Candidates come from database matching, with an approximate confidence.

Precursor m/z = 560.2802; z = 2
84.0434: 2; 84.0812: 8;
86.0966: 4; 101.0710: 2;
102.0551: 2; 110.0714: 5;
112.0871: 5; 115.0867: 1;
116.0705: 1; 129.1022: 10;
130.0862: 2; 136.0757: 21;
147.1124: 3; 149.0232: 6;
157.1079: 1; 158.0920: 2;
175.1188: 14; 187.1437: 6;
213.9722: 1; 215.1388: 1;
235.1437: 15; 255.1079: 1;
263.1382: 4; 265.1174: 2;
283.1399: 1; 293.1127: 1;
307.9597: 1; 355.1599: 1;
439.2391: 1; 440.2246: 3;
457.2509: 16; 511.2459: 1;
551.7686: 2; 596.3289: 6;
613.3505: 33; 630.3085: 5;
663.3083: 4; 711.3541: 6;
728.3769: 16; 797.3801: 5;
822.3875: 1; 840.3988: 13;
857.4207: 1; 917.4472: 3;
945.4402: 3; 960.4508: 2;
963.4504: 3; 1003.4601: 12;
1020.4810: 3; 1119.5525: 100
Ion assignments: [(84.0434, "E-H2O immonium"), (101.0710, "Q immonium"), (102.0551, "E immonium"), (112.0871, "R-NH3 immonium"), (136.0757, "Y immonium"), (157.1079, "y1-H2O+"), (158.0920, "y1-NH3+"), (175.1188, "y1+"), (235.1437, "a2+"), (263.1382, "b2+"), (265.1174, "internal-YE-CO"), (283.1399, "internal-PGQ"), (293.1127, "internal-YE"), (439.2391, "y4-H2O+"), (440.2246, "y4-NH3+"), (457.2509, "y4+"), (551.7686, "precursor-NH3++"), (596.3289, "y5-NH3+"), (613.3505, "y5+"), (663.3083, "b5+"), (711.3541, "y6-NH3+"), (728.3769, "y6+"), (840.3988, "y7-NH3+"), (857.4207, "y7+"), (917.4472, "a8+"), (945.4402, "b8+"), (1003.4601, "y8-NH3+"), (1020.4810, "y8+"), (1119.5525, "precursor+")]
Candidate sequences:
1. VYEDRPGQR, 99%
Calculated monoisotopic mass: 1118.5469 Da; Mass error: -0.9 ppm; Share of listed intensity explained: 81%; Bonds covered: 6 of 8; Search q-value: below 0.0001; Residues whose order the peaks leave open: P6-Q8

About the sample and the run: Sample origin: Schistosoma mansoni. The sample: material: male posterior third (back end); time: adult, 45 days after mouse infection; sex: male. Digestion was done with trypsin.